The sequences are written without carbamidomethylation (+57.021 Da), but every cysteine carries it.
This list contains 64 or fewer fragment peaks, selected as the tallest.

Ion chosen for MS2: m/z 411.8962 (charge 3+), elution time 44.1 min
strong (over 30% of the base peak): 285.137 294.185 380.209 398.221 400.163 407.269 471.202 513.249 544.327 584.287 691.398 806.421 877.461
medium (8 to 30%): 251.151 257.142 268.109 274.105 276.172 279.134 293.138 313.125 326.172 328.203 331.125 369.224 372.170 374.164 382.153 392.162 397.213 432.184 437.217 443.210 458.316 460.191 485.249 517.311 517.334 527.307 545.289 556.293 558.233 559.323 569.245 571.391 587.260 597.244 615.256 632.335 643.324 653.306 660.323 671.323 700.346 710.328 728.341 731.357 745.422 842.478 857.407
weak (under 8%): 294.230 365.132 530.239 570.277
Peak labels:
m/z 400.163: internal DFH
m/z 398.221: internal FHL
m/z 294.185: y2
m/z 544.327: y4
m/z 806.421: y6
m/z 691.398: y5
m/z 407.269: y3
m/z 471.202: internal ADFH
m/z 877.461: y7
m/z 513.249: internal DFHL
m/z 274.105: internal SAD
m/z 331.125: internal GSAD
m/z 276.172: y2-H2O
m/z 527.307: y4-NH3
m/z 545.289: internal FHLF
Putative IDs:
- LVGSADFHLFK: 99%
Modifications: none
Matched intensity: 47%
Bond coverage: 6 of 10
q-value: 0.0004
Protein's organism: Hordeum vulgare
Precursor neutral mass: 1232.667 Da

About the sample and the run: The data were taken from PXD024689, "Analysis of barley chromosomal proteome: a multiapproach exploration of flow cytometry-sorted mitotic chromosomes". The material is from Hordeum vulgare. The study characterises the proteome of barley mitotic metaphase chromosomes purified by flow cytometric sorting, testing several nuclease-assisted protein extraction and peptide fractionation protocols. Enrichment of chromosomal proteins was assessed against the original root-tip homogenate and the chromosome-depleted fraction. Sample details: strain: Morex. Digestion: trypsin. Instrument: maXis.